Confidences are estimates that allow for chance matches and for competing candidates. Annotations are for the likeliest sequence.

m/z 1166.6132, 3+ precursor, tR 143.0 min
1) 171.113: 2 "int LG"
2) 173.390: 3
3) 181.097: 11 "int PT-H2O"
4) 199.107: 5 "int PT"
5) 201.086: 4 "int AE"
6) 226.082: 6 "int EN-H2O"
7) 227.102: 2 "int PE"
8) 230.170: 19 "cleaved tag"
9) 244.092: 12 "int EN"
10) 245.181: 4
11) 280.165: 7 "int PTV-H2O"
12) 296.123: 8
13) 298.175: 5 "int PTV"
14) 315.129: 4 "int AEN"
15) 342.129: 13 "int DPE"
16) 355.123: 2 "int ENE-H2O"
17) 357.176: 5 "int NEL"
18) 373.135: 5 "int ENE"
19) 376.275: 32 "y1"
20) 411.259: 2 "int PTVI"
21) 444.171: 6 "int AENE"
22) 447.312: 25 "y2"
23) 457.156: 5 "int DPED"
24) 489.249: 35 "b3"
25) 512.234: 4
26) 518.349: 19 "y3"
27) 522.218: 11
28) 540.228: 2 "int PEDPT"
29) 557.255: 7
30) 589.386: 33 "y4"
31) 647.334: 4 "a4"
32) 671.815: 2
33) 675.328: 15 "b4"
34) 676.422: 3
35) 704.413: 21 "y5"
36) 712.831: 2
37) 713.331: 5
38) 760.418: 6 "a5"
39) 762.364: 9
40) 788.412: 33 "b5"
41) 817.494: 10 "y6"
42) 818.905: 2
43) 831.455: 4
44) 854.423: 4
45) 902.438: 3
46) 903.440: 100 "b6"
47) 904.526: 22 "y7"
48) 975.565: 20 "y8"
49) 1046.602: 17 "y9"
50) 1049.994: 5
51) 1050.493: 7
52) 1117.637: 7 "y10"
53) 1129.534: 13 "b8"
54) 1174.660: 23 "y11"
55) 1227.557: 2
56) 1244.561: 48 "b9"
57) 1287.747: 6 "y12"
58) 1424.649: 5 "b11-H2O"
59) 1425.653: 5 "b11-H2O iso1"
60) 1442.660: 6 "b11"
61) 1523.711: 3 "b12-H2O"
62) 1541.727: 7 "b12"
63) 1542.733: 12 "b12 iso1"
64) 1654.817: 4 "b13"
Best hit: (tmt)-GSDWIDPEDPTVIAENELLGAAASIDAAAK(tmt) (probable, 90%)
Molecular formula: C148[13C]8H247N35[15N]2O53
Calculated mass: 3496.7979 Da
Error: +5.7 ppm
Share of listed intensity explained: 89%
Bond coverage: 21 of 29
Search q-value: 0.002
Protein: Rhea, isoform B (rhea, Q9VSL8)
Location: 2296-2325
Species: Drosophila melanogaster
Measured neutral mass: 3496.818 Da

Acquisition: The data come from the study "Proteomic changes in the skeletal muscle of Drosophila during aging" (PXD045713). Sampled organism(s): Drosophila melanogaster. Experimental condition: run type: fraction series; strain: w1118; material: thorax (skeletal muscle), male; mixed conditions: age 1 week and 8 weeks; fraction: 7. The enzyme used for digestion was trypsin. Run on Orbitrap Fusion, fragmented with HCD.